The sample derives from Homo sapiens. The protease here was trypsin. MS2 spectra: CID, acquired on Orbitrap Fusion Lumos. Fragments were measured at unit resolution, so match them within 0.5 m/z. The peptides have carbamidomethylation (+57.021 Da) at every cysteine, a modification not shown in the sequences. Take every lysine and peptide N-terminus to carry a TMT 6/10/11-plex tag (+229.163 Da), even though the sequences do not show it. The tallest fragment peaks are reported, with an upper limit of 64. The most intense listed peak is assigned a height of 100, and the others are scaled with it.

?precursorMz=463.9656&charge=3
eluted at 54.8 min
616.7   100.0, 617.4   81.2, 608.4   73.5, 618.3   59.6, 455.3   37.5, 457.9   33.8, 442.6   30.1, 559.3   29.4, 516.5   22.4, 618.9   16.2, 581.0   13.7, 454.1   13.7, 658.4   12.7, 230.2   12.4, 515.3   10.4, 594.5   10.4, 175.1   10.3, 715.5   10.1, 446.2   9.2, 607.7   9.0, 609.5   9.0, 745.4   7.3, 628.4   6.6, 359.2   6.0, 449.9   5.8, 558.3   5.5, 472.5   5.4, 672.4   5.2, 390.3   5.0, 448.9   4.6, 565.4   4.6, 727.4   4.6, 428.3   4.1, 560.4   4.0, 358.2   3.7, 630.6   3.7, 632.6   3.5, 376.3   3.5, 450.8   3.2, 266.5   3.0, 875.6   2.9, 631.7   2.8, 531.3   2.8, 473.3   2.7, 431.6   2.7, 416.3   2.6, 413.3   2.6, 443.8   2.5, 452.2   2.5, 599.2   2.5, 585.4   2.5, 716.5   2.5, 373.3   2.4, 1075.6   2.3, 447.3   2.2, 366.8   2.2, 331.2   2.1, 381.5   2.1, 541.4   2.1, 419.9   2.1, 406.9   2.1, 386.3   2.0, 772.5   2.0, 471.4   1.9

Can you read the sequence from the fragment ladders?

The precursor m/z of 463.9656 at charge 3+ translates to a neutral mass of 1388.875 Da.

From a start of one proton (1.007), the b ions read from the N-terminal end:
b1 359.2: +358.2 = E with the terminal +229.16
b2 446.2: +87.0 = S
b3 559.3: +113.1 = L/I
b4 658.4: +99.1 = V
b5 745.4: +87.0 = S
The gap from the last b ion to the whole peptide (MH+, less water) is 626.5, which corresponds to a gap (residues unknown)

Partial sequence: ESLVS[626.5]. I and L are not distinguished.

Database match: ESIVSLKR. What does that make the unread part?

LK[TMT6plex]R accounts for the 626.5 gap (calc. 626.443).
The peptide's calculated mass is 1388.876 Da.

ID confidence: almost certain
Fragment assignments: {"y1": 175.1, "y4++": 366.8, "y5++": 416.3, "y7++": 516.5, "b1": 359.2, "b2": 446.2, "b3": 559.3, "b4": 658.4, "b5": 745.4, "b5++": 373.3, "b7++": 608.4, "y2-NH3": 515.3, "y3-NH3": 628.4, "y4-NH3": 715.5, "b2-H2O": 428.3, "b3-H2O": 541.4, "b5-H2O": 727.4, "a1": 331.2, "a3": 531.3, "precursor-H2O+++": 457.9, "b2 iso1": 447.3, "b3 iso1": 560.4, "y4-NH3 iso1": 716.5}